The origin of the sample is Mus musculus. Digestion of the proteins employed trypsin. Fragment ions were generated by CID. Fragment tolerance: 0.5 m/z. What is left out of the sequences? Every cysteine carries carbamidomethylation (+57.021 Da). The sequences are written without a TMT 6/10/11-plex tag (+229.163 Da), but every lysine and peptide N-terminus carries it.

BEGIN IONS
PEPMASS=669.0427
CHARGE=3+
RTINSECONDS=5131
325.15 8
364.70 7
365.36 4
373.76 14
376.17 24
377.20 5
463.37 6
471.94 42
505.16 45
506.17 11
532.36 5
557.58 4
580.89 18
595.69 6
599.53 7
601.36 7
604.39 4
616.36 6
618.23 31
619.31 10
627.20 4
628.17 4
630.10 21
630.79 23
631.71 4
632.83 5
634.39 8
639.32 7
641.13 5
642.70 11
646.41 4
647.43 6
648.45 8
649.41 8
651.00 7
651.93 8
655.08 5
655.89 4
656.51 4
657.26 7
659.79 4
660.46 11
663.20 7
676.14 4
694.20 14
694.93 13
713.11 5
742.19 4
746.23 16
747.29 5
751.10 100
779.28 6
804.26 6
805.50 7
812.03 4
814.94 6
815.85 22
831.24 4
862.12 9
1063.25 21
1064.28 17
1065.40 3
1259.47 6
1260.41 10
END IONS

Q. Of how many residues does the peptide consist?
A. It has 13 residues.

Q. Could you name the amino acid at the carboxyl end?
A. Lysine (K).

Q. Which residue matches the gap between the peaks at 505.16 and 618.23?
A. Subtraction gives 113.07, which matches the residue mass of leucine or isoleucine (L/I) (113.08).

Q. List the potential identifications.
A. FIWQSGDPVQLEK (confidence 99%)

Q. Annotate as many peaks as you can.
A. y4++ = 373.76, y1 = 376.17, y6++ = 471.94, y2 = 505.16, y2 isotope = 506.17, y8++ = 557.58, b8++ = 580.89, y3 = 618.23, y3 isotope = 619.31, b9++ = 630.79, b10++ = 694.20, y4 = 746.23, y4 isotope = 747.29, b11++ = 751.10, b4 = 804.26, y12++ = 814.94, b12++ = 815.85, b7 = 1063.25, b7 isotope = 1064.28, b9 = 1259.47

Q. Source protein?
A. Glycine receptor subunit beta (Glrb, P48168), residues 213 to 225 (other genes whose proteins hold it: 1).